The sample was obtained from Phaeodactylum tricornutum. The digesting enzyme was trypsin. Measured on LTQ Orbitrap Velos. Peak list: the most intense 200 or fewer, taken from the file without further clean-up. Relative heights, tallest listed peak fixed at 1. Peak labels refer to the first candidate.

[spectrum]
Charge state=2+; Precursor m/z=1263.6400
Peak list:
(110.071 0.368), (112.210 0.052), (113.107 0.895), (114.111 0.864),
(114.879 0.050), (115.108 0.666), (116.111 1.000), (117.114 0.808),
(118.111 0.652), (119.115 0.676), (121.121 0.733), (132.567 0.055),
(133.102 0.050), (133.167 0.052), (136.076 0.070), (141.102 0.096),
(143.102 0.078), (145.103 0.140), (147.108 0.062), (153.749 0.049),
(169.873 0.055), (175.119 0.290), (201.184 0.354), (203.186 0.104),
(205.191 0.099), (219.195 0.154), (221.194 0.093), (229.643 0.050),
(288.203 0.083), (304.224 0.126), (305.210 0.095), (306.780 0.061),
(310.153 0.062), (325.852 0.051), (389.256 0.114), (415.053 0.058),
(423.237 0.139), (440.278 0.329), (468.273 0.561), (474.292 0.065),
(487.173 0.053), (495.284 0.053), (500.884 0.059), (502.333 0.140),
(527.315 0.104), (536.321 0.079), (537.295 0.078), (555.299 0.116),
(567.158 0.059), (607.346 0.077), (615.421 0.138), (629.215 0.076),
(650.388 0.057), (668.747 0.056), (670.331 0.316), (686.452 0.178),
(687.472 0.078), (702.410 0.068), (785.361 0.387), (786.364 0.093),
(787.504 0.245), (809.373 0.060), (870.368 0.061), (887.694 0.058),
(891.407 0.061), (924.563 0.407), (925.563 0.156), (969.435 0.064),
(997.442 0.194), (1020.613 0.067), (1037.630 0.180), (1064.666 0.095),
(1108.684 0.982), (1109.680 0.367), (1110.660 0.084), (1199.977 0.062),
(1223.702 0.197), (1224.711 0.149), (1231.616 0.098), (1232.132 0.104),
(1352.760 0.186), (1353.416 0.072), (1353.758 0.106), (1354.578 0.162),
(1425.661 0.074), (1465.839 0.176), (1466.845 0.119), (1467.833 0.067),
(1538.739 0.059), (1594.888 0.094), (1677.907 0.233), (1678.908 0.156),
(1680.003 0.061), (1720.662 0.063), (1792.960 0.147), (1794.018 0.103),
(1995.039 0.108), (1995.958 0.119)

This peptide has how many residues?
It contains 19 residues.

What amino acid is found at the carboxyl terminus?
Arginine, i.e. R.

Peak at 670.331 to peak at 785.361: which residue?
A gap of 115.030 fits aspartate (D), residue mass 115.027.

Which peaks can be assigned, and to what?
175.119 (y1), 288.203 (y2), 389.256 (y3), 502.333 (y4), 615.421 (y5), 686.452 (y6), 787.504 (y7), 924.563 (y8), 1037.630 (y9), 1108.684 (y10), 1223.702 (y11), 1352.760 (y12), 1465.839 (y13), 1594.888 (y14), 468.273 (b1), 555.299 (b2), 670.331 (b3), 785.361 (b4), 1020.613 (y9-NH3), 1677.907 (y15-CH4SO), 537.295 (b2-H2O), 997.442 (b6-CH4SO), 440.278 (a1), 527.315 (a2), 310.153 (HTA internal), 423.237 (AIHT internal), 110.071 (Imm-H), 136.076 (Imm-Y), 305.210 (cleaved tag), 113.107 (reporter ion), 114.111 (reporter ion), 115.108 (reporter ion), 116.111 (reporter ion), 117.114 (reporter ion), 118.111 (reporter ion), 119.115 (reporter ion), 121.121 (reporter ion), 786.364 (b4 isotope), 925.563 (y8 isotope), 1109.680 (y10 isotope), 1224.711 (y11 isotope), 1353.758 (y12 isotope), 1466.845 (y13 isotope), 1678.908 (y15-CH4SO isotope)

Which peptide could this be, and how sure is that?
[iTRAQ8plex]-YSDDM[Oxidation]ELEDAIHTALLTLR
ID confidence: confident, 99%

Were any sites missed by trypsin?
The peptide contains none.